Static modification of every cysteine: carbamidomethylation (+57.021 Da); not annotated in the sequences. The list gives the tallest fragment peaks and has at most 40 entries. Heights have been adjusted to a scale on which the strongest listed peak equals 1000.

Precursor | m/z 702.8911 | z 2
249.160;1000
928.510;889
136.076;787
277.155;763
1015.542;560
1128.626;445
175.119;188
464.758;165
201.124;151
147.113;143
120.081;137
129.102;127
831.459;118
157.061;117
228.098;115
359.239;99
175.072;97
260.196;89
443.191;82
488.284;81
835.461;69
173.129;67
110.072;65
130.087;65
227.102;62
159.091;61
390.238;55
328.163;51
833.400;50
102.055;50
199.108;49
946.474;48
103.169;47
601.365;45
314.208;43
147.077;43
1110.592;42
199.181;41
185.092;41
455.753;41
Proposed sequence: YLLSPETIEALR
Reliability: confident, 99%
Could also be: nothing close
Modifications: none
Molecular formula: C64H105N15O20
Precursor error: +1.1 ppm
Source protein: High affinity cGMP-specific 3',5'-cyclic phosphodiesterase 9A (PDE9A, O76083)
Protein's organism: Homo sapiens
Precursor neutral mass: 1403.768 Da
Ion assignments:
175.119,y1+ +R
359.239,y3+ +AL
488.284,y4+ +E
601.365,y5+ +I
831.459,y7+ +ET
928.510,y8+ +P
464.758,y8++
1015.542,y9+ +S
1128.626,y10+ +L
277.155,b2+ +YL
390.238,b3+ +L
455.753,y8-H2O++
249.160,a2+
173.129,internal LS-CO
185.092,internal SP
199.108,internal PE-CO
201.124,internal LS
227.102,internal PE
314.208,internal LLS
102.055,Imm-E
136.076,Imm-Y

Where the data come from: organism=Homo sapiens. Sample details: strain: VCaP; material: prostate cancer cell line. Digestion: trypsin. Instrument: Q Exactive Plus; fragmentation: HCD.